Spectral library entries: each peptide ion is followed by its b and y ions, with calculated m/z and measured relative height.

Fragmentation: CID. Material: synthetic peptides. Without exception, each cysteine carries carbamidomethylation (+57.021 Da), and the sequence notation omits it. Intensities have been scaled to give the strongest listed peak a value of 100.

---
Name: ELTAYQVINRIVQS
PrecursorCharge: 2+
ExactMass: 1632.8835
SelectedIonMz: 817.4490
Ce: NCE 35
masses: [234.1084, 333.1768, 415.2187, 446.2609, 464.7823, 578.2820, 594.8222, 602.3621, 610.3433, 645.8619, 651.3643, 696.3857, 700.8984, 706.3406, 716.4050, 752.9277, 764.9277, 805.4091, 829.4890, 918.4931, 928.5574, 1032.5360, 1056.6160, 1188.6372, 1219.6793, 1290.7164, 1301.7212, 1391.7642, 1400.7897]
heights: [4, 12, 1, 5, 1, 3, 66, 9, 2, 3, 59, 3, 59, 7, 24, 2, 70, 7, 15, 7, 10, 6, 7, 22, 4, 2, 60, 1, 100]
ann: ["y2", "y3", "b4", "y4", "y8++", "b5", "b10++", "y5", "y10++", "y11++", "b11++", "y12++", "b12++", "b6", "y6", "y13++", "b13++", "b7", "y7", "b8", "y8", "b9", "y9", "b10", "y10", "y11", "b11", "y12", "b12"]

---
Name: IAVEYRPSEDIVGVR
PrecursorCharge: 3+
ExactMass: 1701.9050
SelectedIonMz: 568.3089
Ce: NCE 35
masses: [185.1284, 284.1969, 331.2088, 413.2395, 430.2773, 486.2614, 543.3613, 637.3248, 645.8437, 710.3650, 759.8992, 795.4177]
heights: [5, 2, 3, 2, 5, 2, 1, 2, 11, 19, 100, 13]
ann: ["b2", "b3", "y3", "b4", "y4", "y9++", "y5", "b11++", "y11++", "y12++", "y13++", "y14++"]

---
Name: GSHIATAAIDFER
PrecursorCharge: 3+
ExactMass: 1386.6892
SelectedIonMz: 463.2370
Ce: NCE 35
masses: [175.1190, 283.6321, 304.1616, 319.6665, 340.1741, 355.1850, 375.6927, 411.7271, 451.2299, 469.2405, 542.7747, 566.2569, 567.2885, 607.2960, 638.3256, 679.3409, 709.3628, 750.3781, 822.4468]
heights: [2, 6, 6, 4, 36, 32, 15, 59, 33, 3, 4, 100, 31, 4, 11, 24, 53, 4, 3]
ann: ["y1", "y4++", "y2", "b7++", "y5++", "b8++", "y6++", "b9++", "y3", "b10++", "b11++", "y4", "b6", "b12++", "b7", "y5", "b8", "y6", "b9"]